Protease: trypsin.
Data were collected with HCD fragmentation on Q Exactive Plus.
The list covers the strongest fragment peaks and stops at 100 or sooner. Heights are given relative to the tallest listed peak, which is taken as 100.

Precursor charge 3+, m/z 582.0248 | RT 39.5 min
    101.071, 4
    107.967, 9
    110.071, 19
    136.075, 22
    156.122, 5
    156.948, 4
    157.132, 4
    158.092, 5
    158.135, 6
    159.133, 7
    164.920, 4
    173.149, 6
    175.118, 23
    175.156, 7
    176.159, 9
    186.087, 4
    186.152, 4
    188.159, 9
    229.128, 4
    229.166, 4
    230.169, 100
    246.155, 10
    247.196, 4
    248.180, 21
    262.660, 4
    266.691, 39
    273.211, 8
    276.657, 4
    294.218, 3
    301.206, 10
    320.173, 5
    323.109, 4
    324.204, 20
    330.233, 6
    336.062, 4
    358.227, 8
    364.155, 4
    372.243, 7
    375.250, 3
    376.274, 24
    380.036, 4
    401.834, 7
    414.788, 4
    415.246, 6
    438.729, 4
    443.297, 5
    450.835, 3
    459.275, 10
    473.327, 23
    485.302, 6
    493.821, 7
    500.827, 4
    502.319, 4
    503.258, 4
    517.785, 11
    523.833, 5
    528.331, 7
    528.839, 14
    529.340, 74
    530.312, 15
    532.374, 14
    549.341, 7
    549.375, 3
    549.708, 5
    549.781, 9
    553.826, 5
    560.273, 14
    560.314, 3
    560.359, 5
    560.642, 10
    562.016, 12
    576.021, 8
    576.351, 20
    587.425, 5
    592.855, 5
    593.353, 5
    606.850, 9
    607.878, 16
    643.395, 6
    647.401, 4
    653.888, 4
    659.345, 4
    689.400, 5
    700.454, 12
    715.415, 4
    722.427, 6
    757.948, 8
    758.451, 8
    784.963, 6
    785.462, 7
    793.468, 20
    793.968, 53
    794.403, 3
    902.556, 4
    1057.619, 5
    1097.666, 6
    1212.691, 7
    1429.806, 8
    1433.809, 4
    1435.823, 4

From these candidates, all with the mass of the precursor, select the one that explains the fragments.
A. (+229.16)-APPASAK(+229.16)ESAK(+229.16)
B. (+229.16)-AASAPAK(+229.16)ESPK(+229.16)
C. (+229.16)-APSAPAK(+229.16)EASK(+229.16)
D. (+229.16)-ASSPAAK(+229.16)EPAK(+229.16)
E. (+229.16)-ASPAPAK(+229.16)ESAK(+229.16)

B, i.e. (+229.16)-AASAPAK(+229.16)ESPK(+229.16).

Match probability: 99%
Ions assigned: 376.274 [y1], 473.327 [y2], 560.359 [y3], 689.400 [y4], 523.833 [y5^2], 607.878 [y7^2], 643.395 [y8^2], 722.427 [y10^2], 301.206 [b1], 372.243 [b2], 459.275 [b3], 530.312 [b4], 528.331 [b7^2], 592.855 [b8^2], 273.211 [a1], 502.319 [a4], 576.021 [p-18^3], 576.351 [p-17^3], 230.169 [tag ion], 593.353 [b8^2 M+1]